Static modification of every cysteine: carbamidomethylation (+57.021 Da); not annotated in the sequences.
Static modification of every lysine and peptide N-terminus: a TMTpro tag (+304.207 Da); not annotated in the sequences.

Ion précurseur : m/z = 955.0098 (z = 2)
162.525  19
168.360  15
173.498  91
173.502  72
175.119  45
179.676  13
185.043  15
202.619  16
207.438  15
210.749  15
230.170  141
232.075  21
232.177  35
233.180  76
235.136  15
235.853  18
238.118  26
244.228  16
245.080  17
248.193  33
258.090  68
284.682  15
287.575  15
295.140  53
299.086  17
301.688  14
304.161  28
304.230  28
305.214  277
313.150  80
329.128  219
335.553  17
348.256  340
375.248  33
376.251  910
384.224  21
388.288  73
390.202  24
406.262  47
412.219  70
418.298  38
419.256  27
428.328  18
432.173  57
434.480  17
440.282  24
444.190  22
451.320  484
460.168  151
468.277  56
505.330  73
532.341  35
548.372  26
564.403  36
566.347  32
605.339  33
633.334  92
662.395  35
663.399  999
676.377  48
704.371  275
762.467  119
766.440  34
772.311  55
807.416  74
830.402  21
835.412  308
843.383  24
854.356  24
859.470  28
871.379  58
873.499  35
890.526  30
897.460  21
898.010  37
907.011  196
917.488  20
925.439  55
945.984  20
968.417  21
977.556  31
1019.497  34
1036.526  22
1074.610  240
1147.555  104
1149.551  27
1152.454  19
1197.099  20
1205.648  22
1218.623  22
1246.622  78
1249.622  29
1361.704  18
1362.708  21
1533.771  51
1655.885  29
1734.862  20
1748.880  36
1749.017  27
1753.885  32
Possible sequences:
* APCAMPSQVPDK	99%
Mods: only the fixed ones
Precursor mass error: -2.3 ppm
Intensity explained: 69%
Backbone bonds with an ion: 10 of 11
Species: Rattus norvegicus
Observed mass: 1908.005 Da
Order not fixed by the main ion series: P2-C3
Fragment annotation:
mz,ion
232.075,int. CA
258.090,int. PC
295.140,int. PSQ-H2O
305.214,tag ion
313.150,int. PSQ
329.128,int. PCA
348.256,a1
376.251,b1
412.219,int. PSQV
444.190,int. MPSQ
451.320,y1
460.168,int. PCAM
566.347,y2
605.339,a3
633.334,b3
663.399,y3
676.377,a4
704.371,b4
762.467,y4
807.416,a5
835.412,b5
873.499,y5-NH3
890.526,y5
977.556,y6
1019.497,b7
1074.610,y7
1147.555,b8
1205.648,y8
1218.623,a9
1246.622,b9
1533.771,y11

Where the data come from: Sampled organism(s): Rattus norvegicus. Sample details: material: whole brain. Digestion of the proteins employed trypsin. Mass spectrometer: Orbitrap Fusion. Fragmentation method: HCD.